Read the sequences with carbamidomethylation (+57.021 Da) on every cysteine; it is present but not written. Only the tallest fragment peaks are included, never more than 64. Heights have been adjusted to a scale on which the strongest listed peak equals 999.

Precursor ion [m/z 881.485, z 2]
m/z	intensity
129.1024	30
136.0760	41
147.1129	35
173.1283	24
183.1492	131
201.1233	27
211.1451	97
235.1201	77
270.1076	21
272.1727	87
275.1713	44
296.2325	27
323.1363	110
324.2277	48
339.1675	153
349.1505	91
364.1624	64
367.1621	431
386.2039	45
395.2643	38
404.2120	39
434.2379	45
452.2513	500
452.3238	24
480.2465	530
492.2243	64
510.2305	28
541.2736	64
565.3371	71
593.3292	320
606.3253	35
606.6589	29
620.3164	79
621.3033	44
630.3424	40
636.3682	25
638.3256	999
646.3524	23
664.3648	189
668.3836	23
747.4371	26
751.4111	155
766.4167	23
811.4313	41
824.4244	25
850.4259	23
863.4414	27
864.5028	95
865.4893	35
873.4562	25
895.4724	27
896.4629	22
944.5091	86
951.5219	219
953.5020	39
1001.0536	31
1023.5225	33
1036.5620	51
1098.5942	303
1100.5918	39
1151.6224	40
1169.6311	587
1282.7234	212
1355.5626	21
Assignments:
  147.1129 y1
  275.1713 y2
  404.2120 y3
  541.2736 y4
  638.3256 y5
  751.4111 y6
  864.5028 y7
  951.5219 y8
  1098.5942 y9
  1169.6311 y10
  1282.7234 y11
  270.1076 b3
  367.1621 b4
  480.2465 b5
  593.3292 b6
  664.3648 b7
  811.4313 b8
  129.1024 y1-H2O
  386.2039 y3-H2O
  620.3164 y5-H2O
  621.3033 y5-NH3
  1151.6224 y10-H2O
  349.1505 b4-H2O
  646.3524 b7-H2O
  339.1675 a4
  452.2513 a5
  565.3371 a6
  636.3682 a7
  173.1283 internal-SL-CO
  183.1492 internal-PL-CO
  201.1233 internal-SL
  211.1451 internal-PL
  235.1201 internal-PH
  324.2277 internal-PLI
  364.1624 internal-PHE
  395.2643 internal-PLIA
Peptide: [Gln->pyro-Glu]-QGTPLIAFSLLPHEQK
Confidence: almost certain, 99%
Not ruled out: nothing close
Matched intensity: 84% | From protein: Pre-rRNA-processing protein TSR1 homolog (TSR1, Q2NL82) | Protein positions: 575-590 | Protein's organism: Homo sapiens | Observed mass: 1760.955 Da | Stretches of unproven order: Q1-T3

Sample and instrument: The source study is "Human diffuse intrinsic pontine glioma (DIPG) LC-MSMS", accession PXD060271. The sample was taken from Homo sapiens. The sample: material: cells; extract: anti-Flag immunoprecipitation. The digestion used trypsin. MS/MS on Q Exactive HF, fragmentation by HCD.